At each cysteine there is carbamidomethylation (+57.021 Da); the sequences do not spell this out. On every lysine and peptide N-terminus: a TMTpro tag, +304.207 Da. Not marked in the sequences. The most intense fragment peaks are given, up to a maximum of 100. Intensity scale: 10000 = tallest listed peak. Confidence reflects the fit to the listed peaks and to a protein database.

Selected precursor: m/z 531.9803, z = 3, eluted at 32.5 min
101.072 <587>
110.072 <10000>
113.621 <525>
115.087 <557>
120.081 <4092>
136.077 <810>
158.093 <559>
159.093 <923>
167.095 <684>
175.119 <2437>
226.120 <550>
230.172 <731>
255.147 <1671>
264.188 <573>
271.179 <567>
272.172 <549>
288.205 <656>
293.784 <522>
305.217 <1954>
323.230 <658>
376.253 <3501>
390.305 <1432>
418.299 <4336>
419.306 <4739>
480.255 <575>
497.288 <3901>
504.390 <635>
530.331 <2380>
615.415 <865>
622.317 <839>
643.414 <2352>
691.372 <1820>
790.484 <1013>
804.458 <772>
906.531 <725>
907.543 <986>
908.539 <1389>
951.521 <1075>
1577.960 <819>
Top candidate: APGIFLGHPQPR
ID confidence: 0.99
Next best: none close
Modifications: only the fixed ones; Mass error: +4.9 ppm; Matched intensity: 64%; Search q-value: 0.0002; Protein's organism: Mus musculus; Measured neutral mass: 1592.919 Da; Residues whose order the peaks leave open: P2-G3, G7-H8, P9-Q10
Peak assignments: y1 at 175.12, y2 at 272.17, y4 at 497.29, y6 at 691.37, y7 at 804.46, y8 at 951.52, b1 at 376.25, b3 at 530.33, b4 at 643.41, b5 at 790.48, y1-NH3 at 158.09, y2-NH3 at 255.15, y4-NH3 at 480.26, a4 at 615.42, int(PQ) at 226.12, immonium Q at 101.07, immonium H at 110.07, immonium F at 120.08, tag ion at 305.22

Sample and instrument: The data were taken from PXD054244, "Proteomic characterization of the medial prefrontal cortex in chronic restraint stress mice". Biological source: Mus musculus. The sample: material: medial prefrontal cortex. The peptides result from digestion with trypsin. Instrument of acquisition: Orbitrap Fusion Lumos.